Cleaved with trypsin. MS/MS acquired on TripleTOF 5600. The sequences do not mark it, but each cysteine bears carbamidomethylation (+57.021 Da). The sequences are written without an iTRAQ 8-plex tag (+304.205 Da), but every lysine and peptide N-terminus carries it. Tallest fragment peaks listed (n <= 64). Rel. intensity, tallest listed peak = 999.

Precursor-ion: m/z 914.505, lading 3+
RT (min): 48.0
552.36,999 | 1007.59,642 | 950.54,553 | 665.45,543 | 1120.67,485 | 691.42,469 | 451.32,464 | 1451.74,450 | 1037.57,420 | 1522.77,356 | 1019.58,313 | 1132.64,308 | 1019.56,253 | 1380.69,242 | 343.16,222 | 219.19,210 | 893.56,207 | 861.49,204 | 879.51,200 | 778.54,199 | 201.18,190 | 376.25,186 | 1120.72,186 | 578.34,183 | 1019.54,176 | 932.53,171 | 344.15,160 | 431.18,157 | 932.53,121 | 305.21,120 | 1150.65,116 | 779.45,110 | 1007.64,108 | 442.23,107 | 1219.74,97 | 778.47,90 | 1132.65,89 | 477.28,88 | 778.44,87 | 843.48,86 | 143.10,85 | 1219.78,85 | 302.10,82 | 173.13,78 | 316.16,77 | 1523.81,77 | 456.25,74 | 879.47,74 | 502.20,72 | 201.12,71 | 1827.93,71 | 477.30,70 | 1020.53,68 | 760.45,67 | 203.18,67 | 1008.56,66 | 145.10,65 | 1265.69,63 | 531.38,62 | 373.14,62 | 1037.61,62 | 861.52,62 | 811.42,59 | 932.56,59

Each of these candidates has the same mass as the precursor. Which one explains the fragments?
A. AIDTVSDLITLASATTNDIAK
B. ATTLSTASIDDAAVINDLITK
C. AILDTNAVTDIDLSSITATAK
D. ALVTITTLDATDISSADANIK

B
Match counts for b and y ions: 2 for A, 21 for B, 3 for C and 2 for D.

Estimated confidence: near certain
Explained peaks: [(552.36, "y2"), (1007.59, "y6"), (950.54, "b7"), (665.45, "y3"), (1120.67, "y7"), (691.42, "b4"), (451.32, "y1"), (1451.74, "b12"), (1037.57, "b8"), (1522.77, "b13"), (1019.56, "b8-H2O"), (1380.69, "b11"), (893.56, "y5"), (861.49, "b6-H2O"), (879.51, "b6"), (778.54, "y4"), (376.25, "b1"), (578.34, "b3"), (932.53, "b7-H2O"), (305.21, "cleaved tag"), (1150.65, "b9"), (442.23, "VIND internal"), (1219.74, "y8"), (778.47, "b5"), (1132.65, "b9-H2O"), (302.10, "DDA internal"), (173.13, "LS-CO internal"), (201.12, "LS internal"), (477.30, "b2"), (760.45, "b5-H2O"), (1265.69, "b10")]